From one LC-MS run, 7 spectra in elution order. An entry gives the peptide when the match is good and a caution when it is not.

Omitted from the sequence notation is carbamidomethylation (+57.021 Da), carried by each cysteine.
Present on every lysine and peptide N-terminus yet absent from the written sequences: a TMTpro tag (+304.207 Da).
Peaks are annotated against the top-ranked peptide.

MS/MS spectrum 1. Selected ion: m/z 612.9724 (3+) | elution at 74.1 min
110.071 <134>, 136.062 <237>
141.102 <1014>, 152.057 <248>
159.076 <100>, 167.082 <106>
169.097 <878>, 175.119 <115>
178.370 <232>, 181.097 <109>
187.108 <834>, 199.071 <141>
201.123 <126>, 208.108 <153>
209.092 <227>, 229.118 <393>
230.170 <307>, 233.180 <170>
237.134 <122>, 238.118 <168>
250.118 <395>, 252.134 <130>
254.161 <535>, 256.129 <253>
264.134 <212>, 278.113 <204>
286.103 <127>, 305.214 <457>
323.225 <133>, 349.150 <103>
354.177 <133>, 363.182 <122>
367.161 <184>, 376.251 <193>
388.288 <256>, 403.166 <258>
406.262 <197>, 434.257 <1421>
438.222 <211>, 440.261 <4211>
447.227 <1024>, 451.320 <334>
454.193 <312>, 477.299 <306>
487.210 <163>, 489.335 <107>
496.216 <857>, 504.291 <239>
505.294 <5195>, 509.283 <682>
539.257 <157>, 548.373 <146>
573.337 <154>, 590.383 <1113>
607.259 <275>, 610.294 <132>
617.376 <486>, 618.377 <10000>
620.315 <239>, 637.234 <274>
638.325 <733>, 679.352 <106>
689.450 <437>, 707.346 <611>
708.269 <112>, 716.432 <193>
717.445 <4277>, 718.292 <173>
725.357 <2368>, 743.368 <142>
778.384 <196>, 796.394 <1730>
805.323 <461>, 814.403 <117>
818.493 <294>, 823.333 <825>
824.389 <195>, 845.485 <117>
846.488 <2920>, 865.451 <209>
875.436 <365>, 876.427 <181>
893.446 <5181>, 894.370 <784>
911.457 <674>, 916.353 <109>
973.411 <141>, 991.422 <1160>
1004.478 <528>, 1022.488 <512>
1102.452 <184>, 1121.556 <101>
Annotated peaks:
* 187.108 = y2 +PA
* 440.261 = y4 +PR
* 607.259 = y5 +S[Phospho]
* 823.333 = y7 +SE
* 894.370 = y8 +A
* 991.422 = y9 +P
* 496.216 = y9^2
* 434.257 = b1 +E
* 505.294 = b2 +A
* 618.377 = b3 +L
* 717.445 = b4 +V
* 846.488 = b5 +E
* 169.097 = y2-H2O
* 509.283 = y5-H3PO4
* 638.325 = y6-H3PO4
* 718.292 = y6-H2O
* 725.357 = y7-H3PO4
* 805.323 = y7-H2O
* 363.182 = y7-H3PO4^2
* 403.166 = y7-H2O^2
* 796.394 = y8-H3PO4
* 893.446 = y9-H3PO4
* 973.411 = y9-H2O
* 447.227 = y9-H3PO4^2
* 487.210 = y9-H2O^2
* 1022.488 = y10-H3PO4
* 1102.452 = y10-H2O
* 1121.556 = y11-H3PO4
* 406.262 = a1
* 477.299 = a2
* 590.383 = a3
* 689.450 = a4
* 818.493 = a5
* 159.076 = internal-AS
* 201.123 = internal-VE-CO
* 229.118 = internal-VE
* 238.118 = internal-PAS-H2O
* 254.161 = internal-PR
* 256.129 = internal-PAS
* 305.214 = cleaved tag
Assignment: EALVEPASES[Phospho]PRPA (99%)

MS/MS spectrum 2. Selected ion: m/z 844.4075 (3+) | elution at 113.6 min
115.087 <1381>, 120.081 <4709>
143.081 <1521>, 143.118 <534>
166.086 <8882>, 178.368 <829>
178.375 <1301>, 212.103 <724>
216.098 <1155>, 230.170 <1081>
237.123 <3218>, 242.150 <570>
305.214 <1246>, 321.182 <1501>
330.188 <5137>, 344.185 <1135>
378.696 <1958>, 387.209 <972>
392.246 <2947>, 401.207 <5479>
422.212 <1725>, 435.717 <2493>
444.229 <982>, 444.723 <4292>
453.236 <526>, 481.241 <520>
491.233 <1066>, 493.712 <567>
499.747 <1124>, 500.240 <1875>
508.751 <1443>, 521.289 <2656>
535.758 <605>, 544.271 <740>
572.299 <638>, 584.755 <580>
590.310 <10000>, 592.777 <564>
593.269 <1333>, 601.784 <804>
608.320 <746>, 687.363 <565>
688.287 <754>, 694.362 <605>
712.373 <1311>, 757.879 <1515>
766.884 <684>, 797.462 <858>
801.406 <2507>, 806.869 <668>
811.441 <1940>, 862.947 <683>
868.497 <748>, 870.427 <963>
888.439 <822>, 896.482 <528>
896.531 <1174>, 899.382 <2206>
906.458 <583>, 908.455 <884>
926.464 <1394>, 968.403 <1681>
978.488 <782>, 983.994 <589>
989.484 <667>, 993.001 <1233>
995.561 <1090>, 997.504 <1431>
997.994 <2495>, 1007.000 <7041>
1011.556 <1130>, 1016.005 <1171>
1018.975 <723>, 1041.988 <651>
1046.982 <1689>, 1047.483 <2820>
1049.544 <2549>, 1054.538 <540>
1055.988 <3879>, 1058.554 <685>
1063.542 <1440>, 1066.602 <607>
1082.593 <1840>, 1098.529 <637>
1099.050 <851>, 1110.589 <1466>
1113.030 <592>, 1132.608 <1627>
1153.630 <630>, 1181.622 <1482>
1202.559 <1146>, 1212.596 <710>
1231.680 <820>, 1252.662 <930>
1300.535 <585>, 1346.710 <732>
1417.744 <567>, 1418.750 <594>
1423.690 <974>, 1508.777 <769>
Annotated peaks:
* 166.086 = y1 +F
* 237.123 = y2 +A
* 1132.608 = y12
* 1231.680 = y13 +V
* 1346.710 = y14 +D
* 1417.744 = y15 +A
* 392.246 = b1 +S
* 521.289 = b2 +E
* 688.287 = b3 +S[Phospho]
* 899.382 = b5 +PN
* 1300.535 = b9
* 806.869 = b12^2 +VGR
* 1055.988 = b18^2
* 1058.554 = y11-NH3
* 590.310 = b3-H3PO4
* 687.363 = b4-H3PO4
* 801.406 = b5-H3PO4
* 888.439 = b6-H3PO4
* 968.403 = b6-H2O
* 1202.559 = b9-H3PO4
* 757.879 = b12-H3PO4^2
* 862.947 = b14-H3PO4^2
* 906.458 = b15-H3PO4^2
* 978.488 = b17-H3PO4^2
* 1007.000 = b18-H3PO4^2
* 1046.982 = b18-H2O^2
* 1047.483 = b18-NH3^2
* 1063.542 = b19-H3PO4^2
* 115.087 = internal-AA-CO
* 143.081 = internal-AA
* 212.103 = internal-PN
* 216.098 = internal-SQ
* 242.150 = internal-GIA
* 120.081 = Imm-F
* 305.214 = cleaved tag
* 1418.750 = y15 13C
Assignment: SES[Phospho]PNSQADVGRPLSGSGIAAF (99%)

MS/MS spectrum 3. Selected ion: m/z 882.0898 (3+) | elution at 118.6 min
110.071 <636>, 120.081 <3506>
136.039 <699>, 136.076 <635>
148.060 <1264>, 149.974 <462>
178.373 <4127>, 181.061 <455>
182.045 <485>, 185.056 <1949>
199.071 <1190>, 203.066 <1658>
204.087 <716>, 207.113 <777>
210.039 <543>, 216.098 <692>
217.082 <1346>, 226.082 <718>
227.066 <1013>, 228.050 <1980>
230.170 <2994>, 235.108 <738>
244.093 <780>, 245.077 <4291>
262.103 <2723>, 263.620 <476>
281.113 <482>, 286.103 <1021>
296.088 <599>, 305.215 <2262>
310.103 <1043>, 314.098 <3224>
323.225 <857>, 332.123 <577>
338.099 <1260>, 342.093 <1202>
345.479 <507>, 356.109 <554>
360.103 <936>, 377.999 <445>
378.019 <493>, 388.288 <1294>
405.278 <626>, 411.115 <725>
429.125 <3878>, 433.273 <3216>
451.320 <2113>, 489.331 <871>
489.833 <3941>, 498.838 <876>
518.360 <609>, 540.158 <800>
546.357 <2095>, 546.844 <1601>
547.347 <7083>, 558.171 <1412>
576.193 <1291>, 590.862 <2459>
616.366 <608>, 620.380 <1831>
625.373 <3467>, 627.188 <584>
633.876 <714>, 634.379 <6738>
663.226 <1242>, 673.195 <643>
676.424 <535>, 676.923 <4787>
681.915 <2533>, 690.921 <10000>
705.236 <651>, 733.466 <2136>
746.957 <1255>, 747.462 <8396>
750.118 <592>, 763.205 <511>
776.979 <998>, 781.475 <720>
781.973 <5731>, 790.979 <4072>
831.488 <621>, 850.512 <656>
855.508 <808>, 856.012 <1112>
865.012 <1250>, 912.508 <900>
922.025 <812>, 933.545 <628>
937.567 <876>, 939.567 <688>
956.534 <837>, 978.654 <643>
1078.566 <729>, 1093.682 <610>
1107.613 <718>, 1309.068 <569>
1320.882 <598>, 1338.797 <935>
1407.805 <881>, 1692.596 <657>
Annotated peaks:
* 148.060 = y1 +E
* 262.103 = y2 +N
* 433.273 = b1 +Q
* 546.357 = b2 +I
* 978.654 = b3 +K
* 489.833 = b3^2
* 1093.682 = b4 +N[Deamidated]
* 547.347 = b4^2
* 590.862 = b5^2 +S
* 634.379 = b6^2 +S
* 690.921 = b7^2 +L
* 747.462 = b8^2 +L
* 244.093 = y2-H2O
* 245.077 = y2-NH3
* 625.373 = b6-H2O^2
* 681.915 = b7-H2O^2
* 781.973 = b9-H3PO4^2
* 855.508 = b10-H3PO4^2
* 956.534 = b12-H3PO4^2
* 1078.566 = b14-H3PO4^2
* 405.278 = a1
* 518.360 = a2
* 185.056 = internal-N[Deamidated]S-H2O
* 199.071 = internal-SE-H2O
* 203.066 = internal-N[Deamidated]S
* 217.082 = internal-SE
* 120.081 = Imm-F
* 305.215 = cleaved tag
* 856.012 = b10-H3PO4^2 13C
Assignment: QIKN[Deamidated]SSLLS[Phospho]FDSEDENE (80%); or something else (20%)

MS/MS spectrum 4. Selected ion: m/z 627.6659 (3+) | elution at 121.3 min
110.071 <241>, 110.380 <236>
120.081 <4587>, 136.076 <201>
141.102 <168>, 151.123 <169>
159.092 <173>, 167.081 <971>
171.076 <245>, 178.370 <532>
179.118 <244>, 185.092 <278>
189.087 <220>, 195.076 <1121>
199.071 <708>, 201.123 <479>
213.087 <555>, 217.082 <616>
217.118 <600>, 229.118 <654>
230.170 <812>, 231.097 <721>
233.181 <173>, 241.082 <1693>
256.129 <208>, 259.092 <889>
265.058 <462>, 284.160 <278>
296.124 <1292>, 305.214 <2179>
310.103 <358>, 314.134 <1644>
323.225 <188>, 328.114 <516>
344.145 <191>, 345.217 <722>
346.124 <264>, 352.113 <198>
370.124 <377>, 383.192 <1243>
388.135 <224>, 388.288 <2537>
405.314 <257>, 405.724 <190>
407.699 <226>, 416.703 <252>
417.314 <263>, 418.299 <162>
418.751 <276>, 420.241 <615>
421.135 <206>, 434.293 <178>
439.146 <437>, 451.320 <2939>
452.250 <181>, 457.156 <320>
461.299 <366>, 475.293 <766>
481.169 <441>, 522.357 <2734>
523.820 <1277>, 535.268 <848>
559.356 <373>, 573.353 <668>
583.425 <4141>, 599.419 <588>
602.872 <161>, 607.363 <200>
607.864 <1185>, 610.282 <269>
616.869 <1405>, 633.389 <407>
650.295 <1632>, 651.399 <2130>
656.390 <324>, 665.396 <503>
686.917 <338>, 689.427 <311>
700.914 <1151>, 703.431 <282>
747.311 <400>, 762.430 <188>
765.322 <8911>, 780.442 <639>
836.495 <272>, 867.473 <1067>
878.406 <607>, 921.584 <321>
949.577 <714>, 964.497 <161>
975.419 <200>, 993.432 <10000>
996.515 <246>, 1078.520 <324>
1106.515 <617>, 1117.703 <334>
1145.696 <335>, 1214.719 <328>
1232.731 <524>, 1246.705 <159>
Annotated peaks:
* 217.118 = y2 +PT
* 481.169 = y4 +PS[Phospho]
* 689.427 = b3 +RID
* 345.217 = b3^2
* 836.495 = b4 +F
* 418.751 = b4^2
* 949.577 = b5 +I
* 475.293 = b5^2
* 523.820 = b6^2 +P
* 1145.696 = b7 +V
* 573.353 = b7^2
* 1232.731 = b8 +S
* 616.869 = b8^2
* 665.396 = b9^2 +P
* 700.914 = b10^2 +A
* 383.192 = y4-H3PO4
* 1214.719 = b8-H2O
* 607.864 = b8-H2O^2
* 656.390 = b9-H2O^2
* 921.584 = a5
* 1117.703 = a7
* 256.129 = internal-SPA
* 284.160 = internal-PVS
* 452.250 = internal-PVSPA
* 120.081 = Imm-F
* 305.214 = cleaved tag
Assignment: RIDFIPVSPAPS[Phospho]PT (98%)

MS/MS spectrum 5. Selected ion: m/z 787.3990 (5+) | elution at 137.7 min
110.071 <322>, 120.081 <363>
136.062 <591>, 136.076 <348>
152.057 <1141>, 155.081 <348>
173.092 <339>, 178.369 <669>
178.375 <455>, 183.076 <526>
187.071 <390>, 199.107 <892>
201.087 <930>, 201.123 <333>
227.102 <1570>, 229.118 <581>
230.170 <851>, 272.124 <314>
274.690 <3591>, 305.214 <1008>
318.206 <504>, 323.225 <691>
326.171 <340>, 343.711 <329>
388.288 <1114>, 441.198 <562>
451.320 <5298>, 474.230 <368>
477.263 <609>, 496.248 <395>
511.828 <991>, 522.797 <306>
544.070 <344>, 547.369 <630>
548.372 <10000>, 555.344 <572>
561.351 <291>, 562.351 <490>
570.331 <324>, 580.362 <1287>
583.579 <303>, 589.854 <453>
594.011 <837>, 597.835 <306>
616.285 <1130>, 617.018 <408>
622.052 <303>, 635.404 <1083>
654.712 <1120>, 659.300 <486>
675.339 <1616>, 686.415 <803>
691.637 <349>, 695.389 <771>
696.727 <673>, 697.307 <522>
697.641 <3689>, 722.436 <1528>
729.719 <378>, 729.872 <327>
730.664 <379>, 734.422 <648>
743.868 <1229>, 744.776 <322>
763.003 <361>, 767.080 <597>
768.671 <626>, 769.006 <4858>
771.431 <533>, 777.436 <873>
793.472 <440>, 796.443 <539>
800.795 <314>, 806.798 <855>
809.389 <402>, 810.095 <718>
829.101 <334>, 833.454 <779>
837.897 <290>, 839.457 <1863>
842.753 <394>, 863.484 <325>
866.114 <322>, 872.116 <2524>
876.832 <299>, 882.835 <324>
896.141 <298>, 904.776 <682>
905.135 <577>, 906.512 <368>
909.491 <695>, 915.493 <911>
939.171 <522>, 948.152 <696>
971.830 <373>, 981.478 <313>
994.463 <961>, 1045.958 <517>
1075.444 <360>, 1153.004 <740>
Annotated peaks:
* 451.320 = y1 +K
* 548.372 = y2 +P
* 274.690 = y2^2
* 635.404 = y3 +S
* 318.206 = y3^2
* 722.436 = y4 +S
* 793.472 = y5 +A
* 477.263 = b2 +GD
* 511.828 = b4^2 +LK
* 555.344 = b5^2 +S
* 570.331 = b7^3 +S[Phospho]K
* 594.011 = b8^3 +A
* 842.753 = b14^3
* 904.776 = b16^3 +GE
* 589.854 = b6-H3PO4^2
* 562.351 = a3
* 272.124 = internal-AEA
* 305.214 = cleaved tag
Assignment: GDLKSS[Phospho]KAS[Phospho]LGS[Phospho]LEGEVEAEASSPK (70%); or GDLKS[Phospho]SKAS[Phospho]LGS[Phospho]LEGEVEAEASSPK (10%); or GDLKS[Phospho]S[Phospho]KAS[Phospho]LGSLEGEVEAEASSPK (5%); or something else (15%)
Localization is not certain.

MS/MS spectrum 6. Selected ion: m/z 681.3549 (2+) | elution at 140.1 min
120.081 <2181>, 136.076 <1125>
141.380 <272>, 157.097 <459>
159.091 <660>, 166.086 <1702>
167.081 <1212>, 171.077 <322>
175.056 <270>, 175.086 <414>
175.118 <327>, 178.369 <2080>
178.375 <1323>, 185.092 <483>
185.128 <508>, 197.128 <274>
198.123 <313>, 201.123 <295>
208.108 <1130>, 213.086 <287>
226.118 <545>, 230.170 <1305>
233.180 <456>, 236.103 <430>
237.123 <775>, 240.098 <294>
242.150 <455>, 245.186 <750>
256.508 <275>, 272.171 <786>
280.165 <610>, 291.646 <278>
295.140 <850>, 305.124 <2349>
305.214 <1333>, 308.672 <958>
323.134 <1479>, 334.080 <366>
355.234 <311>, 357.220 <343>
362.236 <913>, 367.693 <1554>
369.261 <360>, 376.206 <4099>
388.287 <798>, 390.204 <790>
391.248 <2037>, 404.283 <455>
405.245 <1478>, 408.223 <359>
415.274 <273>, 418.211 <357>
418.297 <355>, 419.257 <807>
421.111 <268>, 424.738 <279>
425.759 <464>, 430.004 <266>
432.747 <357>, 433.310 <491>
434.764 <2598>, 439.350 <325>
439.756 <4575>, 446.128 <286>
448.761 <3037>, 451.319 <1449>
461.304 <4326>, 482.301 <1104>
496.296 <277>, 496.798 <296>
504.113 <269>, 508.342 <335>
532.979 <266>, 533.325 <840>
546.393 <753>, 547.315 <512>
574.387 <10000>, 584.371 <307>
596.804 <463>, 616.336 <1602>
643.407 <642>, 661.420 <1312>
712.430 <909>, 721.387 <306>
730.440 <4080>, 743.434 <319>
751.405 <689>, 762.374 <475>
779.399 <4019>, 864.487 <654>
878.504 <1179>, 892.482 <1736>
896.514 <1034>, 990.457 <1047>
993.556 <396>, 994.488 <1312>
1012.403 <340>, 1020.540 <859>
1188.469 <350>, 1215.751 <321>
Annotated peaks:
* 166.086 = y1 +F
* 237.123 = y2 +A
* 362.236 = b1 +G
* 461.304 = b2 +V
* 574.387 = b3 +L
* 661.420 = b4 +S
* 643.407 = b4-H2O
* 730.440 = b5-H3PO4
* 994.488 = b7-H2O
* 433.310 = a2
* 546.393 = a3
* 120.081 = Imm-F
* 305.214 = cleaved tag
Assignment: GVLSS[Phospho]PSLAF (95%)

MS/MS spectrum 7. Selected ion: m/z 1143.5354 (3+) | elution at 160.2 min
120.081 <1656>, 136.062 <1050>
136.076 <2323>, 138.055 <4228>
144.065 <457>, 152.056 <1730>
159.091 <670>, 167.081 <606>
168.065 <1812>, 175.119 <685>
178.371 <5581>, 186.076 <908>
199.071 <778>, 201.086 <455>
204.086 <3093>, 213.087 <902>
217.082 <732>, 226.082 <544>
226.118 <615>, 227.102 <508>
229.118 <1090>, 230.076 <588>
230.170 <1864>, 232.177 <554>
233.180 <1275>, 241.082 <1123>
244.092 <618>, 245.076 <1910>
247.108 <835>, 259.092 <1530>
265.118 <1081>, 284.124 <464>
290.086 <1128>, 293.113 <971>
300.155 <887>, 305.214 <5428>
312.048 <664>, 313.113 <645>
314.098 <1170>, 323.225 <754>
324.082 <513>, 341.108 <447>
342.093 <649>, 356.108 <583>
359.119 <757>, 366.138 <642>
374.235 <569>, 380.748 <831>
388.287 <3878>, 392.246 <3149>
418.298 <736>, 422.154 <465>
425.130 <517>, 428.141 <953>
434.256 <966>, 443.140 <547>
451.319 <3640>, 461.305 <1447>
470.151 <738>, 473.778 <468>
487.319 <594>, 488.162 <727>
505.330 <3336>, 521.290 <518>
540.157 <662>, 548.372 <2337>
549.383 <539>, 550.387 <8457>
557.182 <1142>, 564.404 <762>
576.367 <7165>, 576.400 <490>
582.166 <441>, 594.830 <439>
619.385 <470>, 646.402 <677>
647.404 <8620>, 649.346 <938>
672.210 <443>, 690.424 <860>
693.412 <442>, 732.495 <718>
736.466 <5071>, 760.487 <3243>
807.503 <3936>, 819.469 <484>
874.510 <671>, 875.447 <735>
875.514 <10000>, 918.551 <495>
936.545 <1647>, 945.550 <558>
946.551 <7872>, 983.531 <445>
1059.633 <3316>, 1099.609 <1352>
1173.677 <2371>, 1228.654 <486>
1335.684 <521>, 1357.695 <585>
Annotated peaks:
* 550.387 = y2 +KV
* 736.466 = y3 +W
* 807.503 = y4 +A
* 936.545 = y5 +E
* 1099.609 = y6 +Y
* 1228.654 = y7 +E
* 1357.695 = y8 +E
* 392.246 = b1 +S
* 505.330 = b2 +L
* 576.367 = b3 +A
* 647.404 = b4 +A
* 760.487 = b5 +L
* 875.514 = b6 +D
* 946.551 = b7 +A
* 1059.633 = b8 +L
* 1173.677 = b9 +N
* 487.319 = b2-H2O
* 548.372 = a3
* 732.495 = a5
* 918.551 = a7
* 201.086 = internal-EA
* 217.082 = internal-DE-CO
* 226.082 = internal-EN-H2O
* 229.118 = internal-LD
* 230.076 = internal-ND
* 241.082 = internal-EE-H2O
* 244.092 = internal-EN
* 245.076 = internal-DE
* 259.092 = internal-EE
* 265.118 = internal-EY-CO
* 293.113 = internal-EY
* 300.155 = internal-ALD
* 341.108 = internal-DEN-H2O
* 359.119 = internal-DEN
* 422.154 = internal-EEY
* 488.162 = internal-ENDE
* 619.385 = internal-WK
* 690.424 = internal-AWK
* 819.469 = internal-EAWK
* 136.076 = Imm-Y
* 159.091 = Imm-W
* 305.214 = cleaved tag
Assignment: SLAALDALNT[Phospho]DDENDEEEYEAWKV (99%)

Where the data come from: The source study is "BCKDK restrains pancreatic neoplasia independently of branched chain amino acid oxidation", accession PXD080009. Sample: Mus musculus. The sample: material: pancreas tissue; extract: phosphopeptide enrichment (Fe-NTA). The proteins underwent trypsin digestion. Tandem mass spectra were obtained on Orbitrap Fusion Lumos by means of HCD fragmentation.